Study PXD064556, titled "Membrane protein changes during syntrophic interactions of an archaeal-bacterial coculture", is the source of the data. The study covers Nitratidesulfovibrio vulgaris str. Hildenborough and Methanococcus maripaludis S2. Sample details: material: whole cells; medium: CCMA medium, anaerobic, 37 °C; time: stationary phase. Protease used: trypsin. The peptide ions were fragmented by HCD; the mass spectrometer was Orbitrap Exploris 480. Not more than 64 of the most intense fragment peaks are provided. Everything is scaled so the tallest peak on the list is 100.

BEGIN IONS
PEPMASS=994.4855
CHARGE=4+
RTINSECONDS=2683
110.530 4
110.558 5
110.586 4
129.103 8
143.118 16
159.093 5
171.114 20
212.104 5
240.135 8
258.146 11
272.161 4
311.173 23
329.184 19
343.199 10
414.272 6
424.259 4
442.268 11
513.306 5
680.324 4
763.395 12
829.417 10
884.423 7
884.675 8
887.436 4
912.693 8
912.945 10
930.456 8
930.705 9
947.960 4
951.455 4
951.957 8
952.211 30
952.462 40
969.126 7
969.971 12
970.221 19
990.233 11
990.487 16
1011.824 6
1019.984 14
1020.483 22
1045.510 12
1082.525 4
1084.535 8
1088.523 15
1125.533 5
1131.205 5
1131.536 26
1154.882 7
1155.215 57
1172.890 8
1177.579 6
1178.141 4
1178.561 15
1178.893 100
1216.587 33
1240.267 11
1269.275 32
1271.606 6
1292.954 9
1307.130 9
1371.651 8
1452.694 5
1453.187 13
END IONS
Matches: {"VASAIAAEETKYEASTWKHEDLAREFYDLMTGWR": "fairly confident, 90%"}
PTMs: none
Elemental formula: C178H264N46O56S
Bonds covered: 11 of 33
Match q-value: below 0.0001
From protein: Vitamin B12-dependent ribonucleotide reductase (DVU_3379, Q725P5)
Protein positions: 72-105
Taxon: Nitratidesulfovibrio vulgaris
Observed mass: 3973.913 Da
Order not fixed by the main ion series: V1-A2, E8-K11, Y12-K18, E20-D21, L22-D28, L29-R34
Fragment assignments:
mz,ion
763.395,y6
829.417,y13²⁺
951.455,y15²⁺ +ED
1019.984,y16²⁺ +H
680.324,y16³⁺
1452.694,y23²⁺
1131.205,y27³⁺
1154.882,y28³⁺ +A
1178.561,y29³⁺ +A
951.957,y32⁴⁺ +SAI
171.114,b2 +VA
258.146,b3 +S
329.184,b4 +A
442.268,b5 +I
513.306,b6 +A
240.135,b3-H2O
311.173,b4-H2O
424.259,b5-H2O
143.118,a2
414.272,a5
990.233,precursor-NH3⁴⁺
272.161,int(SAI)
343.199,int(ASAI)
159.093,immonium W
952.211,y32⁴⁺ M+1
952.462,y32⁴⁺ M+2
990.487,precursor-NH3⁴⁺ M+1
1020.483,y16²⁺ M+1
1453.187,y23²⁺ M+1